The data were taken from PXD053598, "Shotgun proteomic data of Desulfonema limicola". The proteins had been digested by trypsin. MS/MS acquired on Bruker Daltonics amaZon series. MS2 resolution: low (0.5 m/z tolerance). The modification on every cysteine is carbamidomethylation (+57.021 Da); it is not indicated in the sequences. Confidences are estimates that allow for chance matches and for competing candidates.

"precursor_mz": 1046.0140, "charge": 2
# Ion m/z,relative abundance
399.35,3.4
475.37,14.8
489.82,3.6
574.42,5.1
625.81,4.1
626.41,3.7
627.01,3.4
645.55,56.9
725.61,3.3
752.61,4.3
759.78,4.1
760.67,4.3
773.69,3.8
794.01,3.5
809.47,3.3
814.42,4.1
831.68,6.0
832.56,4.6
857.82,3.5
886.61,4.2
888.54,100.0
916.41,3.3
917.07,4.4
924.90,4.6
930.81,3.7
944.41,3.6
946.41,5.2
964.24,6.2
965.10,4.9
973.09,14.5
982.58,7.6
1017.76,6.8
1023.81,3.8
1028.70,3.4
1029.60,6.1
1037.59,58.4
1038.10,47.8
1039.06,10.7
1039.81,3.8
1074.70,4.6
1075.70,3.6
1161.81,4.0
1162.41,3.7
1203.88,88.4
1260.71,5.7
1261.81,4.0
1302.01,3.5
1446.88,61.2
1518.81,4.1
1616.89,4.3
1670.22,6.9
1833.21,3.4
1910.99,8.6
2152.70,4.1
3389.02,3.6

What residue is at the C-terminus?
Lysine (K)

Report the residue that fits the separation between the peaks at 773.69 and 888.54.
Observed difference: 114.85. Matching residue: aspartate (D). Residue mass: 115.03.

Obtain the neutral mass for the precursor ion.
From (m/z − 1.00728) × 2 we get 2090.013 Da.

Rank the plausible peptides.
GGQRPNYDSVSVADAVSQLK [very strong, 99%]

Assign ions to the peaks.
888.54 b8+
1203.88 y12+
1446.88 b14+
645.55 y6+
475.37 y4+
973.09 b19++
831.68 y8+
1260.71 b12+
574.42 y5+
1074.70 b10+
1616.89 b16+
760.67 y7+
814.42 y8-NH3+
1161.81 b11+
1261.81 b12+ isotope
773.69 b7+
930.81 y9+
1075.70 b10+ isotope
399.35 b4+

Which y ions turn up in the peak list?
y4, y5, y6, y7, y8, y9 and y12.

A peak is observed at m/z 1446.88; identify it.
The peak at m/z 1446.88 comes from b14+, that is, the first 14 residues (GGQRPNYDSVSVAD), charge 1+.